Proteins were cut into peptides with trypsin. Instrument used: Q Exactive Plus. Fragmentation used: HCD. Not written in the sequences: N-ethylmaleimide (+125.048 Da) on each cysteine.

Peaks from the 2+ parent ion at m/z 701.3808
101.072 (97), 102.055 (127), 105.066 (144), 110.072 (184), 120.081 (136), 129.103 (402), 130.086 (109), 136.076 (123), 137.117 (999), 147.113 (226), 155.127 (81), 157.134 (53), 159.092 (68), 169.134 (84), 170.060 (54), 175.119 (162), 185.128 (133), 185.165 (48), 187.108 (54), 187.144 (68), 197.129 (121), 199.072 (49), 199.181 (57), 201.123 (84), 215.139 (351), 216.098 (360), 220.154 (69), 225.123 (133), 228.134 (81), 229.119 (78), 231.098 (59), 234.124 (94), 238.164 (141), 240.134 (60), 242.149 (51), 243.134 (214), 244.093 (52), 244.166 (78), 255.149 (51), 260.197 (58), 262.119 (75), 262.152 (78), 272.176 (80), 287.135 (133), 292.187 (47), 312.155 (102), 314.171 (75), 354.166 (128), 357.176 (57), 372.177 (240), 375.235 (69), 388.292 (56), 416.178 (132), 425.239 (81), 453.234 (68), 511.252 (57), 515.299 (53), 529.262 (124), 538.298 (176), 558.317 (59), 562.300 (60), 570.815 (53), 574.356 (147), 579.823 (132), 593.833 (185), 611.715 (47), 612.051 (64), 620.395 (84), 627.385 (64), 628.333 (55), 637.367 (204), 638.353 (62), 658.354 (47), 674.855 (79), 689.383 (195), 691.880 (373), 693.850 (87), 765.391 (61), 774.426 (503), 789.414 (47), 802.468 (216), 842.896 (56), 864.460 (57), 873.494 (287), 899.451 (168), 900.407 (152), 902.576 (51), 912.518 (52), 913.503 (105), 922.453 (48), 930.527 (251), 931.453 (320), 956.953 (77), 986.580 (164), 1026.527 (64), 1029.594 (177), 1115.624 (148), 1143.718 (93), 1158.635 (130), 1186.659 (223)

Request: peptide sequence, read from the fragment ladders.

A precursor at m/z 701.3808 with charge 2+ means a neutral mass of 1400.747 Da.

y series | from C-terminus | start H2O + H+ (19.018):
y1 175.119: +156.101 = R
y3 375.235: +200.116 = a gap that may be L/I + S, or T + V (this step gives no order)
y4 538.298: +163.063 = Y
y5 637.367: +99.069 = V
y6 774.426: +137.059 = H
y7 873.494: +99.068 = V
y8 986.580: +113.086 = L/I
y9 1115.624: +129.044 = E
y10 1186.659: +71.035 = A
Subtract the last y ion from the whole peptide (MH+): 215.10 = a gap that may be N + T, or Q + S (this step gives no order)

b ions in order from the N-terminus, measured from a proton (1.007):
b2 216.098: +215.091 = a gap that may be N + T, or Q + S (this step gives no order)
b3 287.135: +71.037 = A
b4 416.178: +129.043 = E
b5 529.262: +113.084 = L/I
b6 628.333: +99.071 = V
b7 765.391: +137.058 = H
b8 864.460: +99.069 = V

That gives {215.091}AELVHVY{200.116}R; these steps do not settle the rest. Mass does not tell L from I, so L stands for either.

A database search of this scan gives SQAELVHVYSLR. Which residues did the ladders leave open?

The gap of 215.091 is SQ, calculated 215.091.
The gap of 200.116 is SL, calculated 200.116.
Peptide mass: 1400.741 Da (calculated).

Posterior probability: 99%
Ion assignments: {"101.072": "imm(Q)", "102.055": "imm(E)", "110.072": "imm(H)", "136.076": "imm(Y)", "175.119": "y1", "199.072": "b2-NH3", "216.098": "b2", "287.135": "b3", "314.171": "int(AEL)", "375.235": "y3", "416.178": "b4", "511.252": "b5-H2O", "529.262": "b5", "538.298": "y4", "558.317": "y9++", "593.833": "y10++", "628.333": "b6", "637.367": "y5", "765.391": "b7", "774.426": "y6", "864.460": "b8", "873.494": "y7", "986.580": "y8", "1115.624": "y9", "1186.659": "y10"}